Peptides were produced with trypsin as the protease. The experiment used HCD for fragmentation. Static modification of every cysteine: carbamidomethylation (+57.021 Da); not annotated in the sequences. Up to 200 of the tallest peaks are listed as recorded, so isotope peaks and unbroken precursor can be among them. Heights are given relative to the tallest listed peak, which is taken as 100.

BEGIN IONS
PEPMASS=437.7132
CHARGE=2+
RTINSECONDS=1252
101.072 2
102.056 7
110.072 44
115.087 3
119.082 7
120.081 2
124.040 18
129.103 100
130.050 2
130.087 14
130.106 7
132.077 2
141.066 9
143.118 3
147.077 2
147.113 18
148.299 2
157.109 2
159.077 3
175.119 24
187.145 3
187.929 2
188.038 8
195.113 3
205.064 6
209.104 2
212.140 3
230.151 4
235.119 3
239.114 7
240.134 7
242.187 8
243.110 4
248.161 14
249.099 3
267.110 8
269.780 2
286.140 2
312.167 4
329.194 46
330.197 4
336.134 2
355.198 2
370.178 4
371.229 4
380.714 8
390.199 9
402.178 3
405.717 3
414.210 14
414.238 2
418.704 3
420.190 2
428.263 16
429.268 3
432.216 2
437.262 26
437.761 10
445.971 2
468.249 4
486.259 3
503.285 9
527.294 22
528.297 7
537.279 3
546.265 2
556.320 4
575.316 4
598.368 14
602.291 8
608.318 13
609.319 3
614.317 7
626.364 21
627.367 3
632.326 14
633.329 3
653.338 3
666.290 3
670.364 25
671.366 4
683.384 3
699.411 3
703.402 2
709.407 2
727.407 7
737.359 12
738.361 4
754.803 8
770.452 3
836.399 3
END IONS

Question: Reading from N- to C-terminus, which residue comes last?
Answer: Residue: arginine (R).

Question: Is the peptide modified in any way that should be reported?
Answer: Yes. To be listed: oxidation on M2.

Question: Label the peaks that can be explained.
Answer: 101.072 immonium Q, 141.066 b2-CH4SO, 157.109 y1-H2O, 175.119 y1, 205.064 b2, 312.167 y3-NH3, 329.194 y3, 330.197 y3 M+1, 405.717 precursor-CH4SO++, 428.263 y4, 429.268 y4 M+1, 556.320 y5, 653.338 y6-NH3, 670.364 y6, 671.366 y6 M+1

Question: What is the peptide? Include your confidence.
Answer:
  GM(ox)NQVPGR 0.99
Another precursor seems to contribute: RQELVTK (2+, m/z 437.26): 147.113 y1, 248.161 y2, 414.210 b3, 527.294 b4, 626.364 b5, 727.407 b6